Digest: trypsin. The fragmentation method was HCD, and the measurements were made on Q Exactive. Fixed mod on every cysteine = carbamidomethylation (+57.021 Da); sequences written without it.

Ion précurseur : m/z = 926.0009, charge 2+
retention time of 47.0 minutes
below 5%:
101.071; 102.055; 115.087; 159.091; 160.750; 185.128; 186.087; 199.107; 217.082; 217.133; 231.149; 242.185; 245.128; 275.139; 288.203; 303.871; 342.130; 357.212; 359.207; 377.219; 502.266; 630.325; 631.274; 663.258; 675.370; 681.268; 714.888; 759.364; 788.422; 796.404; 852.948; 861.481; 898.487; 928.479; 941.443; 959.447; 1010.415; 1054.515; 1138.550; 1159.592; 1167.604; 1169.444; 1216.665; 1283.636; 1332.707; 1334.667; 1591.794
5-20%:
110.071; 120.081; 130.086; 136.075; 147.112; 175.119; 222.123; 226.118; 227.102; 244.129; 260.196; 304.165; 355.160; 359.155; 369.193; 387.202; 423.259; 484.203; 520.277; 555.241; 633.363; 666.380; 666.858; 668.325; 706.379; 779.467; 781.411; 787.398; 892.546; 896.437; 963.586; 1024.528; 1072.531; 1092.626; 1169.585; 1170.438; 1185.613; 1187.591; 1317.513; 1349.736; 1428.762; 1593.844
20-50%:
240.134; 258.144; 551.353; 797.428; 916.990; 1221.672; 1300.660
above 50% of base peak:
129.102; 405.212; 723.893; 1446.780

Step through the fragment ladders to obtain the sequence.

A neutral mass of 1849.987 Da follows from the precursor at m/z 926.0009 with charge 2+.

The y-ion series, read from the C-terminus, with a start of 19.018 (water plus a proton):
y1 147.112: +128.094 = K
y2 260.196: +113.084 = L/I
y3 423.259: +163.063 = Y
y4 551.353: +128.094 = K
y5 666.380: +115.027 = D
y6 779.467: +113.087 = L/I
y7 892.546: +113.079 = L/I
y8 963.586: +71.040 = A
y9 1092.626: +129.040 = E
y10 1221.672: +129.046 = E
y11 1349.736: +128.064 = Q
y12 1446.780: +97.044 = P
y13 1593.844: +147.064 = F
Last y ion to MH+: 257.15 = possibly E + K, or R + T

Start at 1.007 (a proton) and follow the b series from the N-terminus:
b2 258.144: +257.137 = possibly E + K, or R + T
b3 405.212: +147.068 = F
b4 502.266: +97.054 = P
b5 630.325: +128.059 = Q
b6 759.364: +129.039 = E
b8 959.447: +200.083 = possibly A + E
b9 1072.531: +113.084 = L/I
b10 1185.613: +113.082 = L/I
b? 1591.794: +406.181 = a gap, left open
Remainder from the last b ion to MH+ minus water: 241.19 = possibly K + L/I

Together the steps give [257.137 Da]FPQEEALLDKYLK, with each open stretch written as its mass. Each L may be isoleucine.

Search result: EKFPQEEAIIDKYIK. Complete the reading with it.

257.137 Da is EK, whose residues add up to 257.138.
The peptide's calculated mass is 1849.983 Da.

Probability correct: 0.99
Marked peaks:
- y1, 147.112
- y2, 260.196
- y3, 423.259
- y4, 551.353
- y5, 666.380
- y6, 779.467
- y7, 892.546
- y8, 963.586
- y9, 1092.626
- y10, 1221.672
- y11, 1349.736
- y11(2+), 675.370
- y12, 1446.780
- y12(2+), 723.893
- y13, 1593.844
- y13(2+), 797.428
- y14(2+), 861.481
- b2, 258.144
- b3, 405.212
- b4, 502.266
- b5, 630.325
- b6, 759.364
- b8, 959.447
- b9, 1072.531
- b10, 1185.613
- b13, 1591.794
- b13(2+), 796.404
- b14(2+), 852.948
- y1-H2O, 129.102
- y1-NH3, 130.086
- y2-H2O, 242.185
- y11-NH3, 1332.707
- y11-NH3(2+), 666.858
- y12-H2O(2+), 714.888
- y13-H2O(2+), 788.422
- b2-H2O, 240.134
- b3-H2O, 387.202
- b8-H2O, 941.443
- b9-H2O, 1054.515
- b10-H2O, 1167.604
- b13-H2O(2+), 787.398
- a1, 102.055
- a3, 377.219
- parent-H2O(2+), 916.990
- int(AI), 185.128
- int(FP-CO), 217.133
- int(PQ), 226.118
- int(DK), 244.129
- int(FP), 245.128
- int(PQE), 355.160
- int(IDK), 357.212
- int(PQEE), 484.203
- int(IDKY), 520.277
- int(PQEEA), 555.241
- int(PQEEAI), 668.325
- immonium Q, 101.071
- immonium F, 120.081
- immonium Y, 136.075